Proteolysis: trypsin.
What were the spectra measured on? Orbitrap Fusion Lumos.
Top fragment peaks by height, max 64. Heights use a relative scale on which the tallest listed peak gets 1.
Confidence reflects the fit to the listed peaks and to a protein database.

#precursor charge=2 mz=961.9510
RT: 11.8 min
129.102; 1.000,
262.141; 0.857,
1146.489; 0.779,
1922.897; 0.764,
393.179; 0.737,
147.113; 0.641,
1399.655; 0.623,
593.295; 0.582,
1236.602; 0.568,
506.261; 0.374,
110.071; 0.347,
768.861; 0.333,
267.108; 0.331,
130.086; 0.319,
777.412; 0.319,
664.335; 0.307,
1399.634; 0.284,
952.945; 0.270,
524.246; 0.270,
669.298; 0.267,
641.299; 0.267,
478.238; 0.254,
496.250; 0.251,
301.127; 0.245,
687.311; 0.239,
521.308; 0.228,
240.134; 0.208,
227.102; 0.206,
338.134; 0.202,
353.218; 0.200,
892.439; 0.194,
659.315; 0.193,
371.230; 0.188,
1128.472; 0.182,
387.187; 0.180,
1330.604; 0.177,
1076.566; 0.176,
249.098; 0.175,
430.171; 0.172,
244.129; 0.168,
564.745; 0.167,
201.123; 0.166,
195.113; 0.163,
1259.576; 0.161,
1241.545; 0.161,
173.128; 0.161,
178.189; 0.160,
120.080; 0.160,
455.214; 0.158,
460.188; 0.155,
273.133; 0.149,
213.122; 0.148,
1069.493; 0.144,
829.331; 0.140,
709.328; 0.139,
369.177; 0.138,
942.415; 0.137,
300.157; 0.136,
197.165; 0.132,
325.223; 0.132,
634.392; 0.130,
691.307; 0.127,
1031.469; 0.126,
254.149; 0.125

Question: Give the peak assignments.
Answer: 129.102 is y1-H2O | 262.141 is y2 | 1146.489 is b9 | 1922.897 is precursor | 393.179 is y3 | 147.113 is y1 | 1399.655 is y12 | 593.295 is y5 | 1236.602 is y11 | 506.261 is y4 | 110.071 is H immonium | 768.861 is y13++ | 267.108 is EH internal | 130.086 is y1-NH3 | 777.412 is y7 | 664.335 is y6 | 1399.634 is b12-H2O | 952.945 is precursor-H2O++ | 524.246 is b4 | 669.298 is b5-H2O | 496.250 is a4 | 301.127 is HY internal | 687.311 is b5 | 240.134 is b2-H2O | 892.439 is y8 | 659.315 is a5 | 1128.472 is b9-H2O | 387.187 is b3 | 1330.604 is b11 | 1076.566 is y10 | 249.098 is EH-H2O internal | 430.171 is EHY internal | 244.129 is y2-H2O | 564.745 is b9-H2O++ | 201.123 is SL internal | 1259.576 is b10 | 1241.545 is b10-H2O | 173.128 is SL-CO internal | 460.188 is C(cam)LAD internal | 273.133 is HY-CO internal | 829.331 is b6-H2O | 709.328 is b12++ | 369.177 is b3-H2O | 942.415 is b7-H2O | 300.157 is LAD internal | 1031.469 is b8

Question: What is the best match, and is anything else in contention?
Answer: EKEHYC(cam)LADLASLMDK
ID confidence: near certain

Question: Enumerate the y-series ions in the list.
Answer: y1, y2, y3, y4, y5, y6, y7, y8, y10, y11, y12 and y13.

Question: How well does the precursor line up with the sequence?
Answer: Against the calculated m/z of 961.9530, the error is -2.0 ppm.

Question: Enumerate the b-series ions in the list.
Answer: b3, b4, b5, b8, b9, b10, b11 and b12.